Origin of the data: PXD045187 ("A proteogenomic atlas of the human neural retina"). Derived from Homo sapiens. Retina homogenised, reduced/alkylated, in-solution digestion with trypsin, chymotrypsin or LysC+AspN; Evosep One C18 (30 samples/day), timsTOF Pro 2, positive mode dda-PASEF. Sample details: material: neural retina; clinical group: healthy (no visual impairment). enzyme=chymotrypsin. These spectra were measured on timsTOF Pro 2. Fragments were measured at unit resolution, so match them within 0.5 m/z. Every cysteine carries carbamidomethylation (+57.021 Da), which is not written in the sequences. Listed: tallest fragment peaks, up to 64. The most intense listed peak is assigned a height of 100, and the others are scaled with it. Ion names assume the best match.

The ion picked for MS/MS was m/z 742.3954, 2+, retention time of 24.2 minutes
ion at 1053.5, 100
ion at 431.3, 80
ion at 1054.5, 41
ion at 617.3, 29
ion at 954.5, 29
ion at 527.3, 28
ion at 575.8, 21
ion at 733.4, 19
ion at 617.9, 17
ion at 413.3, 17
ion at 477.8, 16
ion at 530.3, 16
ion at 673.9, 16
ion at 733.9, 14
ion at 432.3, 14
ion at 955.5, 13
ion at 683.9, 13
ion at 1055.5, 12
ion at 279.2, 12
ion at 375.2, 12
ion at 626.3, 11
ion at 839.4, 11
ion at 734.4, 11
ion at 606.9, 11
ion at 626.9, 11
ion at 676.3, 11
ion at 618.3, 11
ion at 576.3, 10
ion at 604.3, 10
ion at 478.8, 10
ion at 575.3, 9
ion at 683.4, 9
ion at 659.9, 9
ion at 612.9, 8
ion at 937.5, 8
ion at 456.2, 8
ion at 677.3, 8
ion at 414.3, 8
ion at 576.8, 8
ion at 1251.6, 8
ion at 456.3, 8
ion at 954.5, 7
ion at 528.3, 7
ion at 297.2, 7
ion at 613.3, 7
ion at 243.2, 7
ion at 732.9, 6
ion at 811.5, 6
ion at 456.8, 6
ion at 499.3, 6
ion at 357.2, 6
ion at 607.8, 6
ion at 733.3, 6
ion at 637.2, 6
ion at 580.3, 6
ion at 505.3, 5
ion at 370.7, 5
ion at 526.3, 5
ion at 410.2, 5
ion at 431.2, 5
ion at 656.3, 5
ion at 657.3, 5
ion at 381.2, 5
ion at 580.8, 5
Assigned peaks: y4 = 431.3, y5 +V = 530.3, b3 +NGA = 243.2, b4 +N = 357.2, b5 +V = 456.2, b7++ +RQ = 370.7, b8 +V = 839.4, b9 +D = 954.5, b9++ = 477.8, b10 +V = 1053.5, b10++ = 527.3, b11++ +P = 575.8, b12 +T = 1251.6, b12++ = 626.3, y4-H2O = 413.3, b9-NH3 = 937.5, a8 = 811.5, precursor-H2O++ = 733.4, y4 isotope = 432.3, b10 isotope = 1054.5
Ranking:
1. NGANVRQVDVPTLT (99%)
PTMs: none; Chemical formula: C62H106N20O22; Monoisotopic mass: 1482.7791 Da; Intensity explained: 53%; Backbone bonds with an ion: 9 of 13; Protein's organism: Homo sapiens; Peptide ends: one end was not made by the enzyme; Residues whose order the peaks leave open: N1-A3, R6-Q7, L13-T14